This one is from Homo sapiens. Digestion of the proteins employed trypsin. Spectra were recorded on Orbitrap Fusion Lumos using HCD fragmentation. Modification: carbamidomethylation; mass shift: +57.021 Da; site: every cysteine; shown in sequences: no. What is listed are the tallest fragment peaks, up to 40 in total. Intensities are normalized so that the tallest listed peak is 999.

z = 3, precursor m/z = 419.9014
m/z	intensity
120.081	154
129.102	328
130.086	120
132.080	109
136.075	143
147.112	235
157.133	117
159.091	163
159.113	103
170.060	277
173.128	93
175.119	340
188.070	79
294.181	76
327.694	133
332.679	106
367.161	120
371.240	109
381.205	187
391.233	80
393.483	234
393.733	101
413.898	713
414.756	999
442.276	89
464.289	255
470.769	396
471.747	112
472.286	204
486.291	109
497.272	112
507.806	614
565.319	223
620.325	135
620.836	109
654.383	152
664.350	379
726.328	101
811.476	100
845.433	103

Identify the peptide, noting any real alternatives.
* QDSVSLRPSIR [0.99]

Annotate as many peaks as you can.
y1 = 175.119; y6^2 = 371.240; p-H2O^3 = 413.898; y7^2 = 414.756; y8^2 = 464.289; y4 = 472.286; y9^2 = 507.806; y10^2 = 565.319; y7-NH3 = 811.476